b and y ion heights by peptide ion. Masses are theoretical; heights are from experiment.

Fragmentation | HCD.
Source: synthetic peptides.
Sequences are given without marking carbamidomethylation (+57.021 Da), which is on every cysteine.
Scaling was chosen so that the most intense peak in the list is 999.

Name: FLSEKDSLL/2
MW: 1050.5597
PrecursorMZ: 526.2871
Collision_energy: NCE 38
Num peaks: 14
132.102 999 y1
245.186 135 y2
261.160 786 b2
303.168 37 b5²⁺
348.192 166 b3
477.234 47 b4
575.340 702 y5
605.329 41 b5
704.383 122 y6
720.356 127 b6
791.415 857 y7
807.388 325 b7
904.499 110 y8
920.472 41 b8

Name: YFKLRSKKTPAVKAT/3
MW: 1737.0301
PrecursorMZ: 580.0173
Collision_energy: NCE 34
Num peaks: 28
120.066 469 y1
191.103 486 y2
293.682 442 y6²⁺
311.139 166 b2
319.198 476 y3
344.205 68 y7²⁺
354.713 28 b5²⁺
408.253 29 y8²⁺
418.266 146 y4
439.234 36 b3
462.277 112 b7²⁺
489.303 100 y5
526.324 467 b8²⁺
576.848 436 b9²⁺
586.356 519 y6
593.867 48 y11²⁺
650.409 157 y12²⁺
660.893 319 b11²⁺
687.404 266 y7
708.419 89 b5
710.427 999 b12²⁺
714.456 500 y13²⁺
774.475 278 b13²⁺
787.991 204 y14²⁺
809.993 114 b14²⁺
923.546 335 b7
1051.641 217 b8
1152.689 92 b9

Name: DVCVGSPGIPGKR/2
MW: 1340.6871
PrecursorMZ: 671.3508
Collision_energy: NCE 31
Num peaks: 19
175.119 332 y1
215.103 118 b2
360.235 48 y3
375.133 645 b3
457.288 641 y4
474.202 101 b4
484.288 51 y10²⁺
531.223 59 b5
564.303 271 y11²⁺
618.255 84 b6
627.394 72 y6
724.446 896 y7
772.329 39 b8
811.478 268 y8
868.500 999 y9
885.413 51 b9
967.568 348 y10
1039.488 33 b11
1127.599 124 y11

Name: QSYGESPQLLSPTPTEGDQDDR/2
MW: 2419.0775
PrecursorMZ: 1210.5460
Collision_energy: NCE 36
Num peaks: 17
175.119 430 y1
216.098 100 b2
290.146 523 y2
379.161 107 b3
405.173 101 y3
533.231 611 y4
565.225 48 b5
648.258 80 y5
705.280 346 y6
834.322 68 y7
1032.423 560 y9
1133.471 48 y10
1230.523 918 y11
1317.555 999 y12
1430.639 390 y13
1543.724 132 y14
1768.835 217 y16

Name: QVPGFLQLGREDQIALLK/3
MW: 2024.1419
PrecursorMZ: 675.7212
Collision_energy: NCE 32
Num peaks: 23
147.113 92 y1
228.134 177 b2
260.197 104 y2
373.281 56 y3
400.747 6 y7²⁺
444.318 58 y4
557.402 10 y5
571.830 24 y10²⁺
613.338 33 b11²⁺
628.372 31 y11²⁺
685.461 27 y6
692.401 60 y12²⁺
748.943 84 y13²⁺
770.420 77 b7
800.488 11 y7
822.478 74 y14²⁺
850.988 169 y15²⁺
899.515 999 y16²⁺
929.530 6 y8
949.049 6 y17²⁺
1142.653 11 y10
1255.737 8 y11
1383.795 6 y12

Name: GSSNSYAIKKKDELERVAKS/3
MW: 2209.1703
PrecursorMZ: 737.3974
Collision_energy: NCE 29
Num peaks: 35
106.050 55 y1
145.061 237 b2
234.145 118 y2
305.182 48 y3
346.136 82 b4
401.743 33 y7²⁺
433.168 107 b5
466.264 87 y8²⁺
523.777 67 y9²⁺
560.352 64 y5
582.822 215 b11²⁺
587.825 231 y10²⁺
640.336 106 b12²⁺
651.872 250 y11²⁺
689.394 999 y6
704.857 86 b13²⁺
715.920 454 y12²⁺
761.399 72 b14²⁺
772.462 287 y13²⁺
780.352 34 b8
802.478 148 y7
807.981 779 y14²⁺
825.920 46 b15²⁺
889.512 833 y15²⁺
931.521 198 y8
933.028 809 y16²⁺
953.505 58 b17²⁺
989.024 178 b18²⁺
990.050 618 y17²⁺
1033.566 564 y18²⁺
1036.542 58 b10
1046.548 294 y9
1053.071 76 b19²⁺
1174.643 136 y10
1302.738 88 y11

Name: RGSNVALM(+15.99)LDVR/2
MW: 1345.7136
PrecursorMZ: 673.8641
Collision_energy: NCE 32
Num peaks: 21
175.119 94 y1
274.187 999 y2
293.159 3 b6²⁺
301.162 3 b3
349.701 5 b7²⁺
389.214 6 y3
415.205 9 b4
423.219 8 b8²⁺
502.298 3 y4
514.273 12 b5
537.274 5 b10²⁺
585.310 26 b6
649.334 3 y5
698.394 31 b7
762.418 3 y6
833.455 6 y7
845.430 10 b8
958.514 4 b9
1073.541 160 b10
1172.609 6 b11
1190.620 6 y11

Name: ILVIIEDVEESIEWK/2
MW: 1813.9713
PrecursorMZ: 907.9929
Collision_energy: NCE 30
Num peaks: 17
147.113 196 y1
227.175 999 b2
326.244 751 b3
333.192 153 y2
439.328 368 b4
462.235 87 y3
552.412 89 b5
575.319 67 y4
662.351 158 y5
791.393 130 y6
851.451 78 y14²⁺
920.436 237 y7
1019.504 131 y8
1263.574 527 y10
1376.658 583 y11
1489.742 289 y12
1588.810 119 y13

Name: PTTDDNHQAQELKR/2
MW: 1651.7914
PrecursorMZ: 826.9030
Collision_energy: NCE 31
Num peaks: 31
175.119 770 y1
199.108 144 b2
300.155 50 b3
303.214 138 y2
415.182 243 b4
416.298 312 y3
505.281 152 y8²⁺
530.209 353 b5
545.341 192 y4
562.302 296 y9²⁺
619.815 343 y10²⁺
644.252 140 b6
673.399 289 y5
677.329 254 y11²⁺
727.853 999 y12²⁺
744.436 714 y6
778.377 807 y13²⁺
781.311 322 b7
872.495 892 y7
909.370 285 b8
980.407 132 b9
1009.554 509 y8
1108.465 115 b10
1123.597 550 y9
1237.508 190 b11
1238.624 358 y10
1350.592 128 b12
1353.651 156 y11
1454.698 109 y12
1478.687 248 b13
1555.746 58 y13

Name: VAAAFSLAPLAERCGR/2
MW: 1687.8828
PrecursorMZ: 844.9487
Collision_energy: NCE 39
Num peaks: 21
171.113 736 b2
175.119 215 y1
232.140 41 y2
242.150 999 b3
313.187 344 b4
392.171 170 y3
460.255 46 b5
479.748 235 y8²⁺
515.267 88 y9²⁺
548.272 87 y4
571.809 42 y10²⁺
615.325 80 y11²⁺
688.859 68 y12²⁺
724.377 87 y13²⁺
748.352 54 y6
759.896 64 y14²⁺
795.414 101 y15²⁺
958.489 250 y8
1029.526 107 y9
1142.610 35 y10
1229.642 67 y11

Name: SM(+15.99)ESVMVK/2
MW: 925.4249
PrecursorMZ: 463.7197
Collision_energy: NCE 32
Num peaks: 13
147.113 477 y1
235.075 311 b2
246.181 364 y2
364.117 132 b3
377.222 304 y3
420.204 95 y7²⁺
451.149 17 b4
476.290 107 y4
550.218 43 b5
563.322 428 y5
681.258 16 b6
692.365 999 y6
839.400 40 y7

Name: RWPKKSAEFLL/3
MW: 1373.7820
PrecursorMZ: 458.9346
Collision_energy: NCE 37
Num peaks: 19
132.102 999 y1
245.186 128 y2
343.188 435 b2
348.719 82 b5²⁺
392.235 65 b6²⁺
404.234 17 y7²⁺
427.753 152 b7²⁺
440.240 67 b3
492.275 466 b8²⁺
521.297 61 y4
565.809 560 b9²⁺
568.335 358 b4
622.351 62 b10²⁺
696.430 214 b5
783.462 54 b6
807.461 29 y7
854.500 99 b7
983.542 137 b8
1130.611 23 b9